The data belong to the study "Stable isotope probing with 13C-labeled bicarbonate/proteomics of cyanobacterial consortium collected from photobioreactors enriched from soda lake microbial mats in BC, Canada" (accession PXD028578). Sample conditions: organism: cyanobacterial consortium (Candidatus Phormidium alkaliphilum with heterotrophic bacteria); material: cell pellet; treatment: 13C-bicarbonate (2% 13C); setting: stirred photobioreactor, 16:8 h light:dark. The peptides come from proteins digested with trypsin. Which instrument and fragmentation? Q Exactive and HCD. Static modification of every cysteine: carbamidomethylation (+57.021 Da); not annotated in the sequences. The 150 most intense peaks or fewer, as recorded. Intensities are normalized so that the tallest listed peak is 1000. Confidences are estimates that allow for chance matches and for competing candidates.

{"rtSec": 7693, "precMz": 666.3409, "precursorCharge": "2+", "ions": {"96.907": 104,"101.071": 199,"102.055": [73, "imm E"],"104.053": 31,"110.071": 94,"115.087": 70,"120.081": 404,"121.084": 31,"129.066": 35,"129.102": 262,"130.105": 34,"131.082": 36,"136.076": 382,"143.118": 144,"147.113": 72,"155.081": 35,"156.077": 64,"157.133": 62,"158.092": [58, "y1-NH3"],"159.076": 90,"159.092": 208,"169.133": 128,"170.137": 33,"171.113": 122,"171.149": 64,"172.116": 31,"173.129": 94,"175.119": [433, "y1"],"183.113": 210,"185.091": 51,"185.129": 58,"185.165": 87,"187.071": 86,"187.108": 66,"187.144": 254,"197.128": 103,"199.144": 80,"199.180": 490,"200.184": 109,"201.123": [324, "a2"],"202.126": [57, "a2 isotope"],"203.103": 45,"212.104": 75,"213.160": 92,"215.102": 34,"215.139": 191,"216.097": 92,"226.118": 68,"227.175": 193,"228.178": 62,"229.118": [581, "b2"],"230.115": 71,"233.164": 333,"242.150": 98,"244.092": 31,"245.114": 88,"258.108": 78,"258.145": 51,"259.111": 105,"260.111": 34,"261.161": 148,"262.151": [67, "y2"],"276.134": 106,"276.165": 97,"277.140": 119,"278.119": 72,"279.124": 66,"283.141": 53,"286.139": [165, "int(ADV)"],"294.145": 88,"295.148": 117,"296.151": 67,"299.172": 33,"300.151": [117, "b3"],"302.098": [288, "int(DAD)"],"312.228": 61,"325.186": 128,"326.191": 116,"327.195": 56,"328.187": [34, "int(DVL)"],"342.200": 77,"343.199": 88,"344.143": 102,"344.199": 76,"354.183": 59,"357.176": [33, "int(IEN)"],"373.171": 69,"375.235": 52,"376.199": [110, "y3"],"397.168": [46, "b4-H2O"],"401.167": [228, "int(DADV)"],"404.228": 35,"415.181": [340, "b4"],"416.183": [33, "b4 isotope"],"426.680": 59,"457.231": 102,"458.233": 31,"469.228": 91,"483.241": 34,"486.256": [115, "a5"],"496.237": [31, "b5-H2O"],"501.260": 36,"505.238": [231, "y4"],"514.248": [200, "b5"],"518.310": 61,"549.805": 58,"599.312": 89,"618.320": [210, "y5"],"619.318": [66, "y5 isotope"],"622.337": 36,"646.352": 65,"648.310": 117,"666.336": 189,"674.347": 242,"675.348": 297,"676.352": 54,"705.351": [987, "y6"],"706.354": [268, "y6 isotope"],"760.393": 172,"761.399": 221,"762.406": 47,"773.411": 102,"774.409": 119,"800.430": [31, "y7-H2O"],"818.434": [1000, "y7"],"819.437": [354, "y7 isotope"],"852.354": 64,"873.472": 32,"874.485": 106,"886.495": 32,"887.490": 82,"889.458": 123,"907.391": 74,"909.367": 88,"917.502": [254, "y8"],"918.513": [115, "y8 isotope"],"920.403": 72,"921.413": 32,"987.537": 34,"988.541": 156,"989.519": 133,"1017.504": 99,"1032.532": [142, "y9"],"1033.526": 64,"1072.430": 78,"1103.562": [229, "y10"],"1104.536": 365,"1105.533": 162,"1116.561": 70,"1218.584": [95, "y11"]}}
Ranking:
  LDADVLSIENSR 99%
PTMs: none; Monoisotopic mass: 1330.6729 Da; Error: -4.2 ppm; Precursor neutral mass: 1330.667 Da; Stretches of unproven order: none